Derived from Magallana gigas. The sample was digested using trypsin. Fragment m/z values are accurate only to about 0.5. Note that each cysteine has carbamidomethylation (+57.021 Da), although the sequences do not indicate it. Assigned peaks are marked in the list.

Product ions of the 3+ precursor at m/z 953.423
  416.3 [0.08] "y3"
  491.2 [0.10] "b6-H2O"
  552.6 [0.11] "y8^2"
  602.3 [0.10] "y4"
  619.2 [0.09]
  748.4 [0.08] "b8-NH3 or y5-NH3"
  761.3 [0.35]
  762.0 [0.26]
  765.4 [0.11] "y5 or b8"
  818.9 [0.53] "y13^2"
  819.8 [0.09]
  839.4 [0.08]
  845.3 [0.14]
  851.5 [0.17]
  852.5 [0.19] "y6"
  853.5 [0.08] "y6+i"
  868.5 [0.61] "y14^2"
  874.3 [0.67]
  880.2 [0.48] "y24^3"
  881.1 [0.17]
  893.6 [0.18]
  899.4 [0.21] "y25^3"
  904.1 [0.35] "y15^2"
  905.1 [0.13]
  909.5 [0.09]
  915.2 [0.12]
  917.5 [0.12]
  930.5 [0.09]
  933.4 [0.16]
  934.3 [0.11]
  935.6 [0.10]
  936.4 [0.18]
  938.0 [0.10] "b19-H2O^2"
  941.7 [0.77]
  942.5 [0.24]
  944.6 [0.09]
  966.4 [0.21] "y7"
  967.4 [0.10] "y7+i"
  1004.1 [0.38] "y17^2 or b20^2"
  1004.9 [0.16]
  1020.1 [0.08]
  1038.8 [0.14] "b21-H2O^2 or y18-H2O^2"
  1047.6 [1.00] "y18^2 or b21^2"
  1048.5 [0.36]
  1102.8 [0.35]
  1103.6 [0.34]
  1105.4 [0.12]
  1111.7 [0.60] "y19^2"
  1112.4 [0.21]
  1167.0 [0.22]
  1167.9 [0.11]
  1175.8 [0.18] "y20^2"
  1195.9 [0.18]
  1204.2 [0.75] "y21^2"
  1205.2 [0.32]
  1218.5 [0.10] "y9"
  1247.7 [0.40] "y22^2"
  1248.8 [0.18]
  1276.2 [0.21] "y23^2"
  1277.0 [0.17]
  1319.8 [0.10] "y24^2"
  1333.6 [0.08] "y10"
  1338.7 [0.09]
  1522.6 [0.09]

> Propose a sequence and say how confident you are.
YGSGSGQQSVTAVDSTDDHNSYWQIR
Assignment confidence: high

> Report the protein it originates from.
MIR domain-containing protein (A0A8W8NHD7), residues 62 to 87.